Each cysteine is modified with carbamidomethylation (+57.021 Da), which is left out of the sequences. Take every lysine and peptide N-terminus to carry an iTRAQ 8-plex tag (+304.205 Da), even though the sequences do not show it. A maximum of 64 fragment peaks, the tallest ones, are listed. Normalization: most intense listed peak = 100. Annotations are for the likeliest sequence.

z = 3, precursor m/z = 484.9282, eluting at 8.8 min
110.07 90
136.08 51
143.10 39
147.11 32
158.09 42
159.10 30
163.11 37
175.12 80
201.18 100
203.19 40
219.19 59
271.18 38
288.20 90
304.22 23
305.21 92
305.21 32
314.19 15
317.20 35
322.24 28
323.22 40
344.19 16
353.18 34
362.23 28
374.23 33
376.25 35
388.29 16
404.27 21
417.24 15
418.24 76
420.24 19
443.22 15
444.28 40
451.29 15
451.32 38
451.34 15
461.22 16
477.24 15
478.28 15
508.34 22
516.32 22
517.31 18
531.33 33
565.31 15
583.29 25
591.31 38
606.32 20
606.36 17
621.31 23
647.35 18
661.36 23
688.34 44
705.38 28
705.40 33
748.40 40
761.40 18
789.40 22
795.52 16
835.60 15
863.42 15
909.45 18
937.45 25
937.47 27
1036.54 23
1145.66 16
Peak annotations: {"y1-17": 158.09, "y1": 175.12, "y2-17": 271.18, "y2": 288.20, "tag ion": 305.21, "b3-18^2+": 344.19, "y3": 417.24, "y4": 516.32, "b7^2+": 583.29, "y5": 647.35, "b3-17": 688.34, "b3": 705.38, "y6": 748.40, "b4-17": 789.40, "y7": 863.42, "b5": 937.47, "b6": 1036.54}
Likeliest peptide: REDTMVEIR
ID confidence: 99%
Mods: only the fixed ones
Molecular formula: C53[13C]7H105N18[15N]O20S
Calculated mass: 1451.7709 Da
Share of listed intensity explained: 31%
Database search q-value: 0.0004
Residues whose order the peaks leave open: R1-E2

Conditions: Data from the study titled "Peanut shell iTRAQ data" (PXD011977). Organism of origin: Arachis hypogaea. Sample conditions: run type: fraction series; material: shell; extract: high-pH reversed-phase peptide fraction; itraq channels: mixed treatment conditions. The sample was digested using trypsin. Tandem mass spectra were obtained on TripleTOF 5600.